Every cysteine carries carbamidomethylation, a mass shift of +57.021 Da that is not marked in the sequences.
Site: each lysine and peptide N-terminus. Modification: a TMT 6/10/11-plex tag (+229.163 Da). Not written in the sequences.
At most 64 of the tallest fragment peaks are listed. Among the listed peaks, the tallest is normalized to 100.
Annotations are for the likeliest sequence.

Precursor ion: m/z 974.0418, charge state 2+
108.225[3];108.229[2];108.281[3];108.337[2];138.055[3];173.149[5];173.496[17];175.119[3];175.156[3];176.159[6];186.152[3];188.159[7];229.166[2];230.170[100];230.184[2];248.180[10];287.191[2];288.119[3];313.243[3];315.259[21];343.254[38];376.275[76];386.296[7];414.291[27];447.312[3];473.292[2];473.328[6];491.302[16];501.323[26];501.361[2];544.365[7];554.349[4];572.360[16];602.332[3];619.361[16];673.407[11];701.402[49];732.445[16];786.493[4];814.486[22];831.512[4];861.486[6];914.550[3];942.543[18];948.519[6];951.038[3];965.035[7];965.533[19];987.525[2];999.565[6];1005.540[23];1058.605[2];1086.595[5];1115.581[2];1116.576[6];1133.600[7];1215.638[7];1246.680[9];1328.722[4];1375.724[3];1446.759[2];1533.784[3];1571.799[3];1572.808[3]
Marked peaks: 376.275 = y1 +K, 491.302 = y2 +D, 619.361 = y3 +Q, 732.445 = y4 +L, 861.486 = y5 +E, 948.519 = y6 +S, 1005.540 = y7 +G, 1133.600 = y8 +Q, 1246.680 = y9 +L, 1375.724 = y10 +E, 1446.759 = y11 +A, 1533.784 = y12 +S, 343.254 = b1 +L, 414.291 = b2 +A, 501.323 = b3 +S, 572.360 = b4 +A, 701.402 = b5 +E, 814.486 = b6 +L, 942.543 = b7 +Q, 999.565 = b8 +G, 1086.595 = b9 +S, 1215.638 = b10 +E, 1328.722 = b11 +L, 1571.799 = b13 +QD, 473.292 = y2-H2O, 602.332 = y3-NH3, 987.525 = y7-H2O, 1115.581 = y8-H2O, 1116.576 = y8-NH3, 554.349 = b4-H2O, 315.259 = a1, 386.296 = a2, 473.328 = a3, 544.365 = a4, 673.407 = a5, 786.493 = a6, 914.550 = a7, 1058.605 = a9, 965.035 = p-H2O++, 965.533 = p-NH3++, 288.119 = internal SAE, 230.170 = tag ion, 1572.808 = b13 isotope
Proposed peptides:
1. LASAELQGSELQDK (very high)
Elemental formula: C78[13C]8H145N19[15N]2O29
Precursor error: -1.8 ppm
Intensity explained: 88%
Order not fixed by the main ion series: none

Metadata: This sample is of Sus scrofa domesticus origin. Sample conditions: strain: Large White; material: myocardial tissue. The protease here was trypsin. Instrument and fragmentation method: Orbitrap Fusion, HCD.